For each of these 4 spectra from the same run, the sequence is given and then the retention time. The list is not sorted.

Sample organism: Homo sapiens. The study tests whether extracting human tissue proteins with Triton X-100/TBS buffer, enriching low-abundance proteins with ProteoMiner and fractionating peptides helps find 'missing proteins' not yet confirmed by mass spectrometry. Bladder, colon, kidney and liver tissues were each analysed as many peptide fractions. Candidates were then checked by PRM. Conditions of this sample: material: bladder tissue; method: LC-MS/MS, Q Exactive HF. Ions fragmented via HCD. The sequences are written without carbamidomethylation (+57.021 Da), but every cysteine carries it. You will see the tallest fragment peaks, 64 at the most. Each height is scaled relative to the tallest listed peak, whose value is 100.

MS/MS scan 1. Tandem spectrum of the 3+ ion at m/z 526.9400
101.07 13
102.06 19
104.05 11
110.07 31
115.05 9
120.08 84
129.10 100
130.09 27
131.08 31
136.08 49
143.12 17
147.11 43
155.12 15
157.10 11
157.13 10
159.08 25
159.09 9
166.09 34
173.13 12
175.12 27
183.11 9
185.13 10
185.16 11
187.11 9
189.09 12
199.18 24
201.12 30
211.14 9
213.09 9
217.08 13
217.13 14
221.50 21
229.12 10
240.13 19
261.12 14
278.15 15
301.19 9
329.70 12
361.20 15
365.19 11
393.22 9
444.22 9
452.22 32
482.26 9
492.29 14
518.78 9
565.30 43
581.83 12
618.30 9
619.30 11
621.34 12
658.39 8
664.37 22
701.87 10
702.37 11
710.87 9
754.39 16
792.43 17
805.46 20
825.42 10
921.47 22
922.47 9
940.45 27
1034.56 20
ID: ASEEKLEQVLSSMK (secure, 99%)
Matched peaks:
147.11	y1
278.15	y2
365.19	y3
452.22	y4
565.30	y5
664.37	y6
792.43	y7
921.47	y8
1034.56	y9
581.83	y10++
710.87	y12++
754.39	y13++
159.08	b2
129.10	y1-H2O
130.09	y1-NH3
261.12	y2-NH3
701.87	y12-H2O++
131.08	a2
101.07	Q immonium
102.06	E immonium
104.05	M immonium
702.37	y12-H2O++ iso1
RT (min): 70.8

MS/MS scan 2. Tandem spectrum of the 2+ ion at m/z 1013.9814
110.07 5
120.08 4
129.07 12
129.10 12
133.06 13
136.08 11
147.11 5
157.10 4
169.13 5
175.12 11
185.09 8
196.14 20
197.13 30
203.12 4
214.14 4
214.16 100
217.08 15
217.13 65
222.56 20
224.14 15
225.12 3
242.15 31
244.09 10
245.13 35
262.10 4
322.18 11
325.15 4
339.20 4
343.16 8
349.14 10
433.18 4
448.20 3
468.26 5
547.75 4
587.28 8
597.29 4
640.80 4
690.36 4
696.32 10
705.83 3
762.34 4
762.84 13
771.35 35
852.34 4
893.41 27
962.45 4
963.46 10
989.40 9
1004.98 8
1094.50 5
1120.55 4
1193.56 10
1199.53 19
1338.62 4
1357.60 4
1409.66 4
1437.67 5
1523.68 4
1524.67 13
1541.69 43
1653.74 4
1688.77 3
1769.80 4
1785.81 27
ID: QIPFPSGTPLHAN[Deamidated]SMVSEN (secure, 99%)
Matched peaks:
133.06	y1
262.10	y2
349.14	y3
448.20	y4
852.34	y8
989.40	y9
1199.53	y11
1357.60	y13
1541.69	y15
771.35	y15++
1688.77	y16
1785.81	y17
893.41	y17++
242.15	b2
339.20	b3
244.09	y2-H2O
1523.68	y15-H2O
1524.67	y15-NH3
762.34	y15-H2O++
762.84	y15-NH3++
224.14	b2-H2O
225.12	b2-NH3
322.18	b3-NH3
468.26	b4-H2O
214.16	a2
1004.98	parent-H2O++
157.10	int PS-CO
185.09	int PS
217.08	int SE
217.13	int PF-CO
245.13	int PF
343.16	int PSGT
433.18	int N[Deamidated]SMV
587.28	int PFPSGT
110.07	H immonium
120.08	F immonium
RT (min): 71.7

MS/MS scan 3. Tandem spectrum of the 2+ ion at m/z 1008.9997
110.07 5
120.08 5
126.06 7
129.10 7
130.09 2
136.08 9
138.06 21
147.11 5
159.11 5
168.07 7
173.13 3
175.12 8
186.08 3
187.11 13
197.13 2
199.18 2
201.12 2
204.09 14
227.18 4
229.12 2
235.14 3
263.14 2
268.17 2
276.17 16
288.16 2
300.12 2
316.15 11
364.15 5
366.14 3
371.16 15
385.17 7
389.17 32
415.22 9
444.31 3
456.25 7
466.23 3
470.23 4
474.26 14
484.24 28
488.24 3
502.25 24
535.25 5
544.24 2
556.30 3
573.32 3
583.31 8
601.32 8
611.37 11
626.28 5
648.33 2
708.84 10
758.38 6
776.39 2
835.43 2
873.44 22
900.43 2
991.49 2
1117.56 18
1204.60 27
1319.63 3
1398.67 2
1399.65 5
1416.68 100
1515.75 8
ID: SVSDIVPDSPFPGALGSDTR (secure, 99%)
Matched peaks:
175.12	y1
276.17	y2
535.25	y5
648.33	y6
776.39	y8
873.44	y9
1117.56	y11
1204.60	y12
1319.63	y13
1416.68	y14
708.84	y14++
1515.75	y15
758.38	y15++
187.11	b2
389.17	b4
502.25	b5
601.32	b6
900.43	b9
1398.67	y14-H2O
1399.65	y14-NH3
371.16	b4-H2O
484.24	b5-H2O
583.31	b6-H2O
159.11	a2
474.26	a5
573.32	a6
197.13	int VP
201.12	int DI-CO
229.12	int DI
300.12	int PDS
316.15	int SDI
415.22	int VSDI
544.24	int PDSPF
120.08	F immonium
RT (min): 77.3

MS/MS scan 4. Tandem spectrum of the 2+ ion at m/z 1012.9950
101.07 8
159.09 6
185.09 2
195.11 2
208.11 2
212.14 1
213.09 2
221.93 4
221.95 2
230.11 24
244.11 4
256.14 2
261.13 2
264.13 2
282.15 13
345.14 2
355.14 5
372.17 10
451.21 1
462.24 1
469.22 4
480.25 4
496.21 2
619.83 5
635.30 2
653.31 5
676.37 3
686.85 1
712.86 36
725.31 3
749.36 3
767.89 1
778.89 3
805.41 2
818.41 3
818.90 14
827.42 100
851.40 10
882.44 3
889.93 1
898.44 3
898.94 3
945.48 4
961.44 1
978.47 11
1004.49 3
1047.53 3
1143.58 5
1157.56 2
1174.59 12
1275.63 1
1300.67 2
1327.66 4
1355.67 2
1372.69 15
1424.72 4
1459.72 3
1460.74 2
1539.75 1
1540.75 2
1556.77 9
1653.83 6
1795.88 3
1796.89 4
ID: WGQPPSPTPVPRPPDADPN (secure, 99%)
Matched peaks:
230.11	y2
345.14	y3
725.31	y7
978.47	y9
1174.59	y11
1275.63	y12
1372.69	y13
686.85	y13++
1459.72	y14
1556.77	y15
778.89	y15++
1653.83	y16
827.42	y16++
244.11	b2
372.17	b3
469.22	b4
653.31	b6
851.40	b8
1047.53	b10
1300.67	b12
805.41	b15++
1795.88	b17
898.44	b17++
213.09	y2-NH3
961.44	y9-NH3
1157.56	y11-NH3
1355.67	y13-NH3
1539.75	y15-NH3
818.41	y16-H2O++
818.90	y16-NH3++
882.44	y17-H2O++
355.14	b3-NH3
451.21	b4-H2O
635.30	b6-H2O
889.93	b17-NH3++
1004.49	parent-NH3++
185.09	int PS
195.11	int PP
264.13	int PPS-H2O
282.15	int PPS
480.25	int PPSPT
496.21	int PPDAD
101.07	Q immonium
159.09	W immonium
898.94	b17++ iso1
1540.75	y15-NH3 iso1
1796.89	b17 iso1
RT (min): 52.0